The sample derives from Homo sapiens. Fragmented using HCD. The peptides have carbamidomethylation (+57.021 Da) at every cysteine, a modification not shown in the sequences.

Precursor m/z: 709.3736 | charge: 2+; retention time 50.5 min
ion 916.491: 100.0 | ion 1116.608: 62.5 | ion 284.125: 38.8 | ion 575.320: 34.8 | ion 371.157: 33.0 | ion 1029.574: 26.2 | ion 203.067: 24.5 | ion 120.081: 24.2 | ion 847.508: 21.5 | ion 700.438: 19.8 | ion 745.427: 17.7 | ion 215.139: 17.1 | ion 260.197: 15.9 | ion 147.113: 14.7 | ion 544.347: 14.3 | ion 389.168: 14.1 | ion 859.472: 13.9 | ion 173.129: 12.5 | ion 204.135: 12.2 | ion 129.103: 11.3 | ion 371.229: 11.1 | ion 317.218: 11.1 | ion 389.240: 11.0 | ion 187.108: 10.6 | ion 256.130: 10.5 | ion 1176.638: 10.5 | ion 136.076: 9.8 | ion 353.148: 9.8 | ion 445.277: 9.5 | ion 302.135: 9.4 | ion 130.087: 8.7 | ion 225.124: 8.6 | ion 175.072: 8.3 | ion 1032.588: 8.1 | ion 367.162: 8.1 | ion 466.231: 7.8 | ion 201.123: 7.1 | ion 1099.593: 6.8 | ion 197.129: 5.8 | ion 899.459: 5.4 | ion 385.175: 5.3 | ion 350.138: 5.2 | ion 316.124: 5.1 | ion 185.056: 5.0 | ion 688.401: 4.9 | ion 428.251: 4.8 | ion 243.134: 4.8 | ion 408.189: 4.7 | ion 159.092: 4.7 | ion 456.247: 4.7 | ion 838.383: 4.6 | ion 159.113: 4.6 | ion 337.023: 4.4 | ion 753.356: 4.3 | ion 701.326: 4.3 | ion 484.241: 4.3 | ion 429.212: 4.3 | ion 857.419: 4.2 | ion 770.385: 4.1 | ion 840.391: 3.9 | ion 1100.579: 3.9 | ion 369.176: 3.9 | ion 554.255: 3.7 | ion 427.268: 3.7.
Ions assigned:
mz,ion
916.491,y8
1116.608,y10
284.125,b3-H2O
575.320,y4
371.157,b4-H2O
1029.574,y9
203.067,b2
745.427,y6
260.197,y2
147.113,y1
389.168,b4
859.472,y7
173.129,internal SL-CO
129.103,y1-H2O
371.229,y3-H2O
389.240,y3
187.108,internal SV
302.135,b3
130.087,y1-NH3
175.072,a2
201.123,internal SL
899.459,y8-NH3
185.056,b2-H2O
688.401,y5
159.092,immonium W
159.113,internal SV-CO
484.241,b5-H2O
429.212,internal IWE
Proposed peptide: DSVSLGNGIWELK (0.99)
Mods: none
Chemical formula: C63H100N16O21
Matched intensity: 64%
Source protein: Cytoplasmic tyrosine-protein kinase BMX (BMX, P51813)
Taxon: Homo sapiens
Measured neutral mass: 1416.733 Da
Likely interfering peptide: ELGSGQFGVVQLGK, charge 2, m/z 709.89; its peaks: y2 204.135, b2 243.134, y3 317.218, y4 445.277, y5 544.347, y7 700.438, y8 847.508, y10 1032.588, y12 1176.638